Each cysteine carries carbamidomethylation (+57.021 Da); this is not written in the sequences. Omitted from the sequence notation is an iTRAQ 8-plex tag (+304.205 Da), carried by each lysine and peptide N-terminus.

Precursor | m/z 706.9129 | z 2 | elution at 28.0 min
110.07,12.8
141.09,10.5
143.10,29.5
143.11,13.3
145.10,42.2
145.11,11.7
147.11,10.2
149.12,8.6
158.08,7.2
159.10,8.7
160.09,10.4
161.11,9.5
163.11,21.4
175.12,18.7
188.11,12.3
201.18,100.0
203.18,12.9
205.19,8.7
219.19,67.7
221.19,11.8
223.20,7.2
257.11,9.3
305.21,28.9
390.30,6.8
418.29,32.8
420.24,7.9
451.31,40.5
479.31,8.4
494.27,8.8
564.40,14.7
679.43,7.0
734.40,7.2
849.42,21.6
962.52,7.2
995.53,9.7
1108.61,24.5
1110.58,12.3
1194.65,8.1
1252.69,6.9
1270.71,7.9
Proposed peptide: LSNDDIK [80%] or DTNVDLK [10%]
The fragments do not clearly separate these candidates.
Precursor neutral mass: 1411.811 Da
Labelled peaks for the leading candidate: 390.30 = a1, 418.29 = b1, 451.31 = y1, 564.40 = y2, 679.43 = y3, 734.40 = b4, 849.42 = b5, 962.52 = b6, 995.53 = y6

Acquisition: Sample: Penaeus vannamei. The protein sample was treated with trypsin for digestion. Measured on Q Exactive HF.